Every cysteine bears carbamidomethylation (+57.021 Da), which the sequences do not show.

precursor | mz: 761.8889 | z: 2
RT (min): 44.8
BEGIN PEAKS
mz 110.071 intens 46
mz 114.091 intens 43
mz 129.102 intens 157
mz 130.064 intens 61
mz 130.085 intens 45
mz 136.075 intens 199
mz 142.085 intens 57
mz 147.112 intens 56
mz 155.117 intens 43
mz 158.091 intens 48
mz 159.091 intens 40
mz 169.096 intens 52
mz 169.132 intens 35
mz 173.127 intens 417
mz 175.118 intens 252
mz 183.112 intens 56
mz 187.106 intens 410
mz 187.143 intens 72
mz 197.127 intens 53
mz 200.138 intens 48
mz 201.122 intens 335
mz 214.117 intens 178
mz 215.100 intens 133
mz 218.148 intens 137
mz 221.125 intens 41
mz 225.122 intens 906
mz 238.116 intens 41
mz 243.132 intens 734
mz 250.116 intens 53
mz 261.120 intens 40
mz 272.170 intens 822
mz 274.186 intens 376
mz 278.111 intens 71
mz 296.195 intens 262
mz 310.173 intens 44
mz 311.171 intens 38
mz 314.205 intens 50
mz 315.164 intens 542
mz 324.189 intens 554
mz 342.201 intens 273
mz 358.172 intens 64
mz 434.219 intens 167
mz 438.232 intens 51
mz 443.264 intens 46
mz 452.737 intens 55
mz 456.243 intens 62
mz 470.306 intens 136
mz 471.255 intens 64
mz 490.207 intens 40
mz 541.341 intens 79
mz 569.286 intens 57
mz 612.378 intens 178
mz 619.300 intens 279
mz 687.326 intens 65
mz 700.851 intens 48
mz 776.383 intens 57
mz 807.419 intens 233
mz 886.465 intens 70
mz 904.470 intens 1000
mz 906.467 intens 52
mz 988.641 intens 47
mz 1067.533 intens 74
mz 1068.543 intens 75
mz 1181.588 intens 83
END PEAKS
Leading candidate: [+42.0106]-VTVNYPPYISEAK (confidence 99%)
PTMs: acetylation on the N-terminus
Formula: C71H107N15O22
Calculated monoisotopic mass: 1521.7715 Da
Mass error: -5.4 ppm
Intensity explained: 62%
Bonds covered: 9 of 12
Neutral mass: 1521.763 Da
Ions assigned: 147.11 (y_1 +K), 218.15 (y_2 +A), 434.22 (y_4 +SE), 807.42 (y_7 +PYI), 904.47 (y_8 +P), 452.74 (y_8^2), 1067.53 (y_9 +Y), 142.09 (b_1 +[+42.0106]-V), 243.13 (b_2 +T), 342.20 (b_3 +V), 456.24 (b_4 +N), 619.30 (b_5 +Y), 129.10 (y_1-H2O), 130.09 (y_1-NH3), 200.14 (y_2-H2O), 201.12 (y_2-NH3), 886.47 (y_8-H2O), 225.12 (b_2-H2O), 324.19 (b_3-H2O), 438.23 (b_4-H2O), 114.09 (a_1), 314.21 (a_3), 214.12 (int(VN)), 250.12 (int(NY-CO)), 261.12 (int(YP)), 278.11 (int(NY)), 315.16 (int(TVN)), 358.17 (int(YPP)), 471.26 (int(PPYI)), 687.33 (int(PPYISE)), 136.08 (Y immonium), 1068.54 (y_9 M+1)

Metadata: This one is from Homo sapiens. The digestion used trypsin. Ion dissociation was performed by HCD.